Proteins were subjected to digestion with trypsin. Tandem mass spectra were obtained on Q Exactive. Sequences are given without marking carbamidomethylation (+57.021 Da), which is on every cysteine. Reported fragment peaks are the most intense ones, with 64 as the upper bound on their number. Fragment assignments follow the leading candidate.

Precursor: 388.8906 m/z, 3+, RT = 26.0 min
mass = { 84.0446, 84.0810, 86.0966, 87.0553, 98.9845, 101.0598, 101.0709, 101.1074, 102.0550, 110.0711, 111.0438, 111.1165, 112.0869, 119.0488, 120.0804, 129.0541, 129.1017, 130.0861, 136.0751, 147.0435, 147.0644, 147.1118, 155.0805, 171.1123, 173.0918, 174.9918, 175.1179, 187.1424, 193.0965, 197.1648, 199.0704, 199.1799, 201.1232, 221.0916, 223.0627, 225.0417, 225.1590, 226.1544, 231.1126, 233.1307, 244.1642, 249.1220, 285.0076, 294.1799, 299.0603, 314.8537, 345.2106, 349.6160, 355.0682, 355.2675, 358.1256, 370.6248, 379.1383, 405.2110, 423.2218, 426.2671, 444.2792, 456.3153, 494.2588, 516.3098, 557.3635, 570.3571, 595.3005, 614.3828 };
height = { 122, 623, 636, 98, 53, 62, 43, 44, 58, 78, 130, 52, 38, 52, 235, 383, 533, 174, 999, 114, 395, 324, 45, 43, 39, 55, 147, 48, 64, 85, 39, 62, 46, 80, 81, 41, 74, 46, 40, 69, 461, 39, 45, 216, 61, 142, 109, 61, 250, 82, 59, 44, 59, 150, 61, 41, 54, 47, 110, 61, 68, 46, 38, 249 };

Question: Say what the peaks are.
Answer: 86.0966 = immonium L/I | 84.0810 = immonium K-NH3 | 129.1017 = y1-H2O+ | 147.1118 = y1+ | 120.0804 = immonium F | 294.1799 = y2+ | 130.0861 = y1-NH3+ | 405.2110 = y3-H2O+ | 84.0446 = immonium E-H2O | 494.2588 = y4+ | 87.0553 = immonium N | 355.2675 = b3+ | 225.1590 = b2-NH3+ | 423.2218 = y3+ | 102.0550 = immonium E | 456.3153 = b4+ | 570.3571 = b5+ | 101.1074 = a1+ | 595.3005 = y5+

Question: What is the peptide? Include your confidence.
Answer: {"KLITNTAEFK": 0.99}

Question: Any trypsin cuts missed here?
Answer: 1, C-terminal to K1.

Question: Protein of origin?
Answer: Peptidase M48 domain-containing protein (NITMOv2_1069, A0A0K2G986), residues 287 to 296.

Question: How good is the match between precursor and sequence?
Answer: The calculated m/z is 388.8923, so the error is -4.3 ppm.

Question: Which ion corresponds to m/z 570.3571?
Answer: It is b5+ at m/z 570.3571: the first 5 residues (KLITN), charge 1+.